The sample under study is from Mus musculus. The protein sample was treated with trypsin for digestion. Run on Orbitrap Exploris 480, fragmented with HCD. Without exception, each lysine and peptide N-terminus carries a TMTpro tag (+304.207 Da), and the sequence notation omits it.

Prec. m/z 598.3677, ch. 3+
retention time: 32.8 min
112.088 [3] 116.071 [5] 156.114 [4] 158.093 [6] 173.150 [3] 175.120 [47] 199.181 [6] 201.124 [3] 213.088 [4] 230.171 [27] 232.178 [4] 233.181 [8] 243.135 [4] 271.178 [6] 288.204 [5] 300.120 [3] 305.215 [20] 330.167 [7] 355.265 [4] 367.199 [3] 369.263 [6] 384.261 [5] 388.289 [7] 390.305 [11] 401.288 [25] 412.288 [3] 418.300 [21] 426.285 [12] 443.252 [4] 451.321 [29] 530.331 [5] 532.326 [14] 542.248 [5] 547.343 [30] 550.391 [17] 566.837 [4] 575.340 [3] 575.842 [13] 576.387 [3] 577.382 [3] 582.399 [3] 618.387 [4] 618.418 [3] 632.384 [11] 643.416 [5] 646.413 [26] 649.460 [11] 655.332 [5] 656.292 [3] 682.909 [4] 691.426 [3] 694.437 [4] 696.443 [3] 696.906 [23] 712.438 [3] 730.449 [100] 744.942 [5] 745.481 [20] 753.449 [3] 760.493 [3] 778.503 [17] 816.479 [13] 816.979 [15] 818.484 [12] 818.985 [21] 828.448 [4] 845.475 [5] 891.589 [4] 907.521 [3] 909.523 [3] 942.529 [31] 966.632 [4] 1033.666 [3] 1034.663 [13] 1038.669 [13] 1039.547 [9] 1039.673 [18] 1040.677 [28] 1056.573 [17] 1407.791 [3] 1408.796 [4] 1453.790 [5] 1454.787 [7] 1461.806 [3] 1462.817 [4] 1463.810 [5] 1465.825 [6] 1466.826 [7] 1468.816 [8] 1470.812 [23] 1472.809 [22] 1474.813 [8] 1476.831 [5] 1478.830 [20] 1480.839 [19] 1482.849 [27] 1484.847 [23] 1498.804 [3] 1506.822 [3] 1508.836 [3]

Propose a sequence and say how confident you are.
KNPDSLELIR [confident]

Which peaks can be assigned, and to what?
* 175.12 = y1
* 288.20 = y2
* 401.29 = y3
* 530.33 = y4
* 643.42 = y5
* 730.45 = y6
* 845.48 = y7
* 942.53 = y8
* 1056.57 = y9
* 369.26 = b1(2+)
* 426.29 = b2(2+)
* 532.33 = b4(2+)
* 575.84 = b5(2+)
* 632.38 = b6(2+)
* 696.91 = b7(2+)
* 753.45 = b8(2+)
* 158.09 = y1-NH3
* 271.18 = y2-NH3
* 384.26 = y3-NH3
* 712.44 = y6-H2O
* 828.45 = y7-NH3
* 1039.55 = y9-NH3
* 566.84 = b5-H2O(2+)
* 744.94 = b8-NH3(2+)
* 300.12 = PDS internal
* 330.17 = SLE internal
* 443.25 = SLEL internal
* 542.25 = PDSLE internal
* 655.33 = PDSLEL internal
* 112.09 = imm R-NH3
* 305.22 = whole tag

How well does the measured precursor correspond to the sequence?
The error is +6.1 ppm, given a calculated m/z of 598.3641.

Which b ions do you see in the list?
b1, b2, b4, b5, b6, b7 and b8.

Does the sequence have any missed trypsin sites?
Missed after K1; count 1.

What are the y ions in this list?
y1, y2, y3, y4, y5, y6, y7, y8 and y9.